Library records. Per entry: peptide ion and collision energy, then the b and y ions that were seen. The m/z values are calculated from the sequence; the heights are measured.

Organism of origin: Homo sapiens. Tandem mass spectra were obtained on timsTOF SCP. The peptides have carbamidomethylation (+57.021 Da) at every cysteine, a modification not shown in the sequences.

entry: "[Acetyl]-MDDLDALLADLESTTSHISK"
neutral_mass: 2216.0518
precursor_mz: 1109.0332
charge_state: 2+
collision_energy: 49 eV
peaks:
- [1288.638, 100, "y12"]
- [632.223, 94, "b5"]
- [289.085, 92, "b2"]
- [860.447, 92, "y8"]
- [989.490, 91, "y9"]
- [571.320, 86, "y5"]
- [703.260, 77, "b6"]
- [517.196, 74, "b4"]
- [672.367, 60, "y6"]
- [484.288, 59, "y4"]
- [1217.601, 57, "y11"]
- [347.229, 56, "y3"]
- [816.344, 54, "b7"]
- [929.428, 51, "b8"]

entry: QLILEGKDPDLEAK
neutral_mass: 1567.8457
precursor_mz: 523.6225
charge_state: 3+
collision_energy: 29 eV
peaks:
- [607.817, 100, "y11²⁺"]
- [460.277, 63, "y4"]
- [672.356, 58, "y6"]
- [787.383, 42, "y7"]
- [355.234, 37, "b3"]
- [347.193, 36, "y3"]
- [555.295, 34, "b10²⁺"]
- [711.877, 32, "b13²⁺"]
- [486.753, 31, "y9²⁺"]
- [720.901, 26, "y13²⁺"]
- [242.150, 25, "b2"]
- [458.243, 24, "y8²⁺"]
- [336.682, 23, "y6²⁺"]
- [551.275, 23, "y10²⁺"]
- [575.304, 21, "y5"]
- [664.359, 19, "y12²⁺"]
- [994.557, 18, "b9"]
- [915.478, 16, "y8"]
- [972.500, 16, "y9"]
- [1101.542, 10, "y10"]
- [468.318, 7, "b4"]

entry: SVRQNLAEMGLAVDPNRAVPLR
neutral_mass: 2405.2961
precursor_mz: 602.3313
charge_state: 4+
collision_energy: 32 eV
peaks:
- [461.783, 100, "y8²⁺"]
- [568.830, 86, "y10²⁺"]
- [689.402, 84, "y13²⁺"]
- [604.349, 67, "y11²⁺"]
- [660.891, 64, "y12²⁺"]
- [519.296, 62, "y9²⁺"]
- [585.310, 53, "b5"]
- [819.443, 47, "y15²⁺"]
- [385.256, 44, "y3"]
- [698.394, 36, "b6"]
- [898.474, 35, "b8"]

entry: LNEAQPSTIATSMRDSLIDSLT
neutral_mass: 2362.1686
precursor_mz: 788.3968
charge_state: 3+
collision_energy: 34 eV
peaks:
- [904.459, 100, "y17²⁺"]
- [908.449, 67, "b17²⁺"]
- [357.177, 60, "b3"]
- [653.325, 58, "b6"]
- [808.391, 56, "b15²⁺"]
- [841.405, 51, "b8"]
- [428.214, 49, "b4"]
- [1066.020, 49, "b20²⁺"]
- [556.273, 47, "b5"]
- [1122.562, 40, "b21²⁺"]
- [954.489, 28, "b9"]

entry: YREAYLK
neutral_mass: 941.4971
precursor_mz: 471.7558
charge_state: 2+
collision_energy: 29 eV
peaks:
- [683.315, 100, "b5"]
- [423.260, 40, "y3"]
- [260.197, 39, "y2"]
- [320.172, 36, "b2"]
- [520.251, 35, "b4"]
- [623.340, 31, "y5"]
- [796.399, 26, "b6"]
- [449.214, 22, "b3"]

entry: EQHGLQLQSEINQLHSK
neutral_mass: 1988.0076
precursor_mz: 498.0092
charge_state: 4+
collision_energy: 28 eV
peaks:
- [403.711, 100, "b7²⁺"]
- [839.473, 95, "y7"]
- [363.698, 90, "y6²⁺"]
- [528.278, 85, "y9²⁺"]
- [371.204, 76, "y3"]
- [726.389, 74, "y6"]
- [452.189, 73, "b4"]
- [395.167, 71, "b3"]
- [420.240, 69, "y7²⁺"]
- [347.169, 64, "b6²⁺"]
- [934.474, 64, "b8"]
- [565.273, 59, "b5"]
- [693.331, 57, "b6"]
- [1055.548, 55, "y9"]
- [484.288, 44, "y4"]
- [612.346, 40, "y5"]
- [806.416, 21, "b7"]
- [234.145, 16, "y2"]
- [878.442, 7, "b15²⁺"]

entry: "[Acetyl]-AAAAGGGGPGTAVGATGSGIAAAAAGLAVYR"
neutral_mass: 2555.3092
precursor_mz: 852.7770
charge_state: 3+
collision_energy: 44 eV
peaks:
- [508.288, 100, "y4"]
- [749.430, 62, "y7"]
- [498.231, 55, "b7"]
- [555.252, 46, "b8"]
- [891.505, 46, "y9"]
- [820.468, 43, "y8"]
- [1033.579, 43, "y11"]
- [437.251, 42, "y3"]
- [1030.050, 42, "y24²⁺"]
- [338.182, 41, "y2"]
- [1001.539, 41, "y23²⁺"]
- [384.188, 39, "b5"]
- [678.393, 38, "y6"]
- [256.129, 36, "b3"]
- [709.326, 35, "b10"]
- [621.372, 34, "y5"]
- [962.542, 34, "y10"]
- [1290.716, 34, "y14"]
- [327.166, 32, "b4"]
- [1347.738, 30, "y15"]
- [441.209, 5, "b6"]

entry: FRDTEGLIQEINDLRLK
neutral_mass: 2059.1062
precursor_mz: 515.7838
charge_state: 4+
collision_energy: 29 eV
peaks:
- [529.382, 100, "y4"]
- [758.452, 78, "y6"]
- [416.298, 55, "y3"]
- [419.204, 25, "b3"]
- [706.315, 25, "b6"]

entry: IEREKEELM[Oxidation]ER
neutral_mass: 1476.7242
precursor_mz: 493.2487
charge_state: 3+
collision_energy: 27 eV
peaks:
- [393.211, 100, "b6²⁺"]
- [682.827, 95, "y10²⁺"]
- [618.306, 94, "y9²⁺"]
- [457.733, 88, "b7²⁺"]
- [328.690, 79, "b5²⁺"]
- [540.255, 79, "y8²⁺"]
- [514.275, 71, "b8²⁺"]
- [451.197, 61, "y3"]
- [528.278, 58, "b4"]
- [693.324, 58, "y5"]
- [564.281, 58, "y4"]
- [304.162, 56, "y2"]
- [656.373, 47, "b5"]
- [822.366, 41, "y6"]
- [914.458, 39, "b7"]